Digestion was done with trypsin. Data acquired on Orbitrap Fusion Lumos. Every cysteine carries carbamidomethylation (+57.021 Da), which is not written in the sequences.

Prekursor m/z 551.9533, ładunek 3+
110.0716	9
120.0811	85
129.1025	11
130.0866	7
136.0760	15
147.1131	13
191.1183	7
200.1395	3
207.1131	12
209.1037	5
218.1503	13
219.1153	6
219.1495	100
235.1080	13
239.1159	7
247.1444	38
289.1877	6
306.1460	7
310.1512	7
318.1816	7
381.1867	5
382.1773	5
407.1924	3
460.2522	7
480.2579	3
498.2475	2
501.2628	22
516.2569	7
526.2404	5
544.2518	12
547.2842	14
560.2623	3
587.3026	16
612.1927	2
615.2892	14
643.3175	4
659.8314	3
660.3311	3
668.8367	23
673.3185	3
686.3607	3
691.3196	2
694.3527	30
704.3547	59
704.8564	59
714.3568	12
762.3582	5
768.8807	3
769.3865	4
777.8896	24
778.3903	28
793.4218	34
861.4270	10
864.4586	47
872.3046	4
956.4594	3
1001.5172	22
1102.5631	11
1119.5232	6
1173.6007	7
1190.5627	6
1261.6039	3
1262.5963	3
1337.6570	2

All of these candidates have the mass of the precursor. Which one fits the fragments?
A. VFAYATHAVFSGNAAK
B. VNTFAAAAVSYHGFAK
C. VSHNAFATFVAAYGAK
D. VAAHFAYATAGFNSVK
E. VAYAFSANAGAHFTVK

Selected: A, VFAYATHAVFSGNAAK. Series b and y, matched ions: 19 for A, 3 for B, 3 for C, 2 for D and 3 for E.

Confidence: confident
Ions assigned: 110.07 = immonium H; 120.08 = immonium F; 129.10 = y1-H2O; 130.09 = y1-NH3; 136.08 = immonium Y; 147.11 = y1; 191.12 = internal-FA-CO; 200.14 = y2-H2O; 207.11 = internal-AY-CO; 209.10 = internal-HA; 218.15 = y2; 219.12 = internal-FA; 219.15 = a2; 235.11 = internal-AY; 239.12 = internal-TH; 247.14 = b2; 289.19 = y3; 306.15 = internal-AYA; 310.15 = internal-ATH; 318.18 = b3; 381.19 = internal-ATHA; 382.18 = internal-FAY; 407.19 = internal-AYAT; 460.25 = y5; 501.26 = y10++; 547.28 = y6; 587.30 = y12++; 659.83 = y13-H2O++; 660.33 = y13-H2O++ iso1; 668.84 = y13++; 694.35 = y7; 704.35 = y14++; 704.86 = y14++ iso1; 768.88 = y15-H2O++; 769.39 = y15-H2O++ iso1; 777.89 = y15++; 778.39 = y15++ iso1; 793.42 = y8; 861.43 = b8; 864.46 = y9; 1001.52 = y10; 1102.56 = y11; 1173.60 = y12